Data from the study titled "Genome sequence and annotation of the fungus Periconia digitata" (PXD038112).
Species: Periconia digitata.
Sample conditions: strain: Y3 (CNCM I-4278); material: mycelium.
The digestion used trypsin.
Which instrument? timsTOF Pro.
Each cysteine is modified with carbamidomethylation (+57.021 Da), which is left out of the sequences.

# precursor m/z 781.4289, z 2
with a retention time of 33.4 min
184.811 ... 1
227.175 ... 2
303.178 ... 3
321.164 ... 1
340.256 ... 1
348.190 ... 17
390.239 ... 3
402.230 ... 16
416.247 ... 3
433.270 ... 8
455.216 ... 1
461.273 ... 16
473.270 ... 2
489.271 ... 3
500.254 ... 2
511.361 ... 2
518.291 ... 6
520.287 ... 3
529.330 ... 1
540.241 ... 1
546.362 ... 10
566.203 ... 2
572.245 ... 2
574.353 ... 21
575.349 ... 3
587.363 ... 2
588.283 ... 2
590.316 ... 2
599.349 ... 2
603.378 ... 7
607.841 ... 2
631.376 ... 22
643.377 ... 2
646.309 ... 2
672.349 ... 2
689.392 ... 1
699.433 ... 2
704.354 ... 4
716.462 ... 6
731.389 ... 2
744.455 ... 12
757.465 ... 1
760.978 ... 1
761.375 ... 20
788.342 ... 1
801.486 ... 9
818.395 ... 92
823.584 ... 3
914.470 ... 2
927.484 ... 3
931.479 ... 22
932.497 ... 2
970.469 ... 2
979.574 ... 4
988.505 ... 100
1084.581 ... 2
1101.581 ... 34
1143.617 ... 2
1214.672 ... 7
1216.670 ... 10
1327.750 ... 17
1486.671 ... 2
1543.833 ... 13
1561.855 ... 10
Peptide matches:
- AYLLLGLGGNTSPSAK (confidence 99%)
Modified residues: none
Molecular formula: C70H116N18O22
Calculated monoisotopic mass: 1560.8512 Da
Bond coverage: 11 of 15
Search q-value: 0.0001
Protein: 60S acidic ribosomal protein P2 (PDIGIT_LOCUS2329, A0A9W4U5P8)
Species: Periconia digitata
Observed mass: 1560.843 Da
Specificity: one end was not made by the enzyme
Stretches of unproven order: A1-Y2, P13-K16
Marked peaks: y4 (402.230), y5 (489.271), y6 (590.316), y7 (704.354), y8 (761.375), y9 (818.395), y10 (931.479), y11 (988.505), y12 (1101.581), y13 (1214.672), y13 2+ (607.841), y14 (1327.750), b3 (348.190), b4 (461.273), b5 (574.353), b6 (631.376), b7 (744.455), b8 (801.486), y10-NH3 (914.470), y12-NH3 (1084.581), b12-NH3 (1143.617), a5 (546.362), a7 (716.462), p (1561.855), internal LL (227.175), internal LLL (340.256), internal YLL (390.239)